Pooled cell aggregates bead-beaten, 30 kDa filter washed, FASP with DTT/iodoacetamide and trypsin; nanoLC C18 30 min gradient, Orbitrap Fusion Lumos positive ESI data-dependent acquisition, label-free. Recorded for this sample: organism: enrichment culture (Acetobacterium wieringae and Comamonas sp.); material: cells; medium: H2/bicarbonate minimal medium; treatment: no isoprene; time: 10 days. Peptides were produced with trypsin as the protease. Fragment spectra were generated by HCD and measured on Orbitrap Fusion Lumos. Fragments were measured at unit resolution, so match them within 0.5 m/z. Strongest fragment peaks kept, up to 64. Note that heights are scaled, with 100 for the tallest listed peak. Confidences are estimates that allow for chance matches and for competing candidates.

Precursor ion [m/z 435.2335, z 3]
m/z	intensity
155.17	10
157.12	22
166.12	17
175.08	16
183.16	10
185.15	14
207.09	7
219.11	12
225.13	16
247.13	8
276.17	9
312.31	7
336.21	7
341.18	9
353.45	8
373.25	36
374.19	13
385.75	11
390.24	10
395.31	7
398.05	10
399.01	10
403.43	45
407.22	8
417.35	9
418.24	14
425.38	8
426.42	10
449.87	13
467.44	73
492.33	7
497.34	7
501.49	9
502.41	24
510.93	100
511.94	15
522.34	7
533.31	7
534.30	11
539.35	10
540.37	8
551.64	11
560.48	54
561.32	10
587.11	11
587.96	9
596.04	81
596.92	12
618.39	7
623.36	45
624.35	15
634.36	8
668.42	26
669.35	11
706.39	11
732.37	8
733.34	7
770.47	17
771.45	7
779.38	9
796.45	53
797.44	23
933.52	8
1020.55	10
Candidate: LAVSHQENHIR
Posterior probability: 0.99
Modifications: none | Formula: C55H90N20O17 | Calculated mass: 1302.6793 Da | Mass error: -0.5 ppm | Cleavages seen: 9 of 10 | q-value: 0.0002
Fragment ions: 157.12 = a2 or y1-H2O, 175.08 = y1, 185.15 = b2, 341.18 = y8 3+, 407.22 = y3-H2O, 425.38 = y3, 467.44 = y7 2+, 510.93 = y8 2+, 522.34 = y4-NH3, 539.35 = y4, 560.48 = y9 2+, 596.04 = y10 2+, 618.39 = b6-H2O, 668.42 = y5, 669.35 = y5 13C, 796.45 = y6, 797.44 = y6 13C, 933.52 = y7, 1020.55 = y8